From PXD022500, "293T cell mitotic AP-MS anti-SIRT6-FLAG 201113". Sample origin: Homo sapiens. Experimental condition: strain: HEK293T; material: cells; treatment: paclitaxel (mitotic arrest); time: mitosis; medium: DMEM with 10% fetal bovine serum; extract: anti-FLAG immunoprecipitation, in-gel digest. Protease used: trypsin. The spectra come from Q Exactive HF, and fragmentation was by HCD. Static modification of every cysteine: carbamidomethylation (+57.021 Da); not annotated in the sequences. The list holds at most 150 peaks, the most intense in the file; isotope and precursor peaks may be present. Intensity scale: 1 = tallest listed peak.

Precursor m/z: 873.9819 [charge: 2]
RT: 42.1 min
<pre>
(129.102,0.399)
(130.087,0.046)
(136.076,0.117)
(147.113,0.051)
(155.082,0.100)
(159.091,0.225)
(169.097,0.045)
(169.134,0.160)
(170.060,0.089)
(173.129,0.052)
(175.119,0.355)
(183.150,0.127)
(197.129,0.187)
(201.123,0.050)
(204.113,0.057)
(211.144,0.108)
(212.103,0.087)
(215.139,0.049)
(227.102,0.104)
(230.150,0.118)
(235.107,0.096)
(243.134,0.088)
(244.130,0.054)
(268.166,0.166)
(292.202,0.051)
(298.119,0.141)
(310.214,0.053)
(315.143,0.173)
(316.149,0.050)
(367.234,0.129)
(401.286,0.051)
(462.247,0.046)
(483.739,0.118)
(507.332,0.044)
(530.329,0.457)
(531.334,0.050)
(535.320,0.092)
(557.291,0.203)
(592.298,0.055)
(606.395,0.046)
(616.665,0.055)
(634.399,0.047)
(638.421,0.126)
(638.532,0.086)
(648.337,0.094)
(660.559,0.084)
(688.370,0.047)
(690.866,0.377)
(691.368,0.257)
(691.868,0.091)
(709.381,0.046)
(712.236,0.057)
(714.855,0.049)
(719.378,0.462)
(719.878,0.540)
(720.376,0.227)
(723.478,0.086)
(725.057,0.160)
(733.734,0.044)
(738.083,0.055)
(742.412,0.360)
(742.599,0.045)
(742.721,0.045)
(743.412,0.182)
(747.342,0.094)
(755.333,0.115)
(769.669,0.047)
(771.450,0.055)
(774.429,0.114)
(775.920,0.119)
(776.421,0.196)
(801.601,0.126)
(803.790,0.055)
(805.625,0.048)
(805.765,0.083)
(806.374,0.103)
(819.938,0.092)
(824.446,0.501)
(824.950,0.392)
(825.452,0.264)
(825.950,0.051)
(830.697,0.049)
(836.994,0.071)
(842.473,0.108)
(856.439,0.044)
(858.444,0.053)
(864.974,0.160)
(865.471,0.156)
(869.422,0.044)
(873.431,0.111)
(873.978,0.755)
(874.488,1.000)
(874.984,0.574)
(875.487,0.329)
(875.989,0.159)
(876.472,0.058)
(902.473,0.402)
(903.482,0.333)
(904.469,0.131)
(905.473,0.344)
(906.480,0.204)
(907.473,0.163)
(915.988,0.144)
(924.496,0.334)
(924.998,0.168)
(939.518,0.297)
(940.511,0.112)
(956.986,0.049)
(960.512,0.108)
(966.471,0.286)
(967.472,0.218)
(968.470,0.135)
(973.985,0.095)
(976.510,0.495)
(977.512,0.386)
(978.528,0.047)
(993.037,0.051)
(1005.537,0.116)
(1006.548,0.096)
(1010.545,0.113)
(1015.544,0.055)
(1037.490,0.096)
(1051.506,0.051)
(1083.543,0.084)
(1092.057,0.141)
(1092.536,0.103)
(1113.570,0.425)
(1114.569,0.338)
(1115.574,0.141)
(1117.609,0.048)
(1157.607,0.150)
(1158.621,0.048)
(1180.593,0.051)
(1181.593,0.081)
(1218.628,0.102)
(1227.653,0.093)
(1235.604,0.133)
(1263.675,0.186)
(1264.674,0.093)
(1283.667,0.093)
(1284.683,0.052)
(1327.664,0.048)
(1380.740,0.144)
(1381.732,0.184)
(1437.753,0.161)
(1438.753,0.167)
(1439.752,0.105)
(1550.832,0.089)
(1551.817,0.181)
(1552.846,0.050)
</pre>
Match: VPLGPGLHAYPDELIR (confident, 99%)
Monoisotopic mass: 1745.9465 Da; Share of listed intensity explained: 46%; Taxon: Homo sapiens; Neutral mass: 1745.949 Da
Ions assigned:
y1 175.119
y3 401.286
y4 530.329
y6 742.412
y7 905.473
y8 976.510
y9 1113.570
y9(2+) 557.291
y11 1283.667
y12 1380.740
y12(2+) 690.866
y13 1437.753
y13(2+) 719.378
y14 1550.832
y14(2+) 775.920
y15(2+) 824.446
b2 197.129
b3 310.214
b4 367.234
b7 634.399
b8 771.450
b3-H2O 292.202
a2 169.134
a7 606.395
parent-H2O(2+) 864.974
parent(2+) 873.978
internal GPG 212.103
internal PLG 268.166
internal PLGPGL 535.320
imm Y 136.076
y4 isotope 531.334
y12(2+) isotope 691.368
y12(2+) 2nd isotope 691.868
y13(2+) isotope 719.878
y13(2+) 2nd isotope 720.376
y6 isotope 743.412
y14(2+) isotope 776.421
y15(2+) isotope 824.950
y15(2+) 2nd isotope 825.452
y15(2+) 3rd isotope 825.950
parent-H2O(2+) isotope 865.471
y7 isotope 906.480
y8 isotope 977.512
y9 isotope 1114.569
y9 2nd isotope 1115.574
y12 isotope 1381.732
y13 isotope 1438.753
y13 2nd isotope 1439.752